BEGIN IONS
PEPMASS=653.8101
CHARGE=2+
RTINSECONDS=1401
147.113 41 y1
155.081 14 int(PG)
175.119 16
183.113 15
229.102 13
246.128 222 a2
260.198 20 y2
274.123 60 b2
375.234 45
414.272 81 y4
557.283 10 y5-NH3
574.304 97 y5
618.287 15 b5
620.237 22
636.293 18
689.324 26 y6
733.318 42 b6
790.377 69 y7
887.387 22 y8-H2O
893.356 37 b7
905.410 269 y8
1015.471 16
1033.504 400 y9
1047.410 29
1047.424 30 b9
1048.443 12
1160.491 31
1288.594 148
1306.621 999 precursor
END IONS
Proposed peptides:
* C[+57.0215]LKDTDC[+57.0215]PGIK, secure, 99%
Modifications: carbamidomethylation on C1 and carbamidomethylation on C7 | Molecular formula: C53H91N15O19S2 | Monoisotopic mass: 1305.6057 Da | Error: -0.0 ppm | Matched intensity: 87% | Cleavages seen: 8 of 10 | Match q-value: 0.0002 | From protein: Elafin (PI3, P19957) | Organism: Homo sapiens | Residues whose order the peaks leave open: C1-L2, P8-G9

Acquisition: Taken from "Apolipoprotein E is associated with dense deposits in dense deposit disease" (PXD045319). This one is from Homo sapiens. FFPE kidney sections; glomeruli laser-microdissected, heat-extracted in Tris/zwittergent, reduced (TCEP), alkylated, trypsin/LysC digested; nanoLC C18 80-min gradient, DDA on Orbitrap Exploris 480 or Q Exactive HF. Recorded for this sample: material: laser-microdissected glomeruli (FFPE kidney biopsy); clinical group: C3 glomerulonephritis. Proteolytic enzyme: trypsin.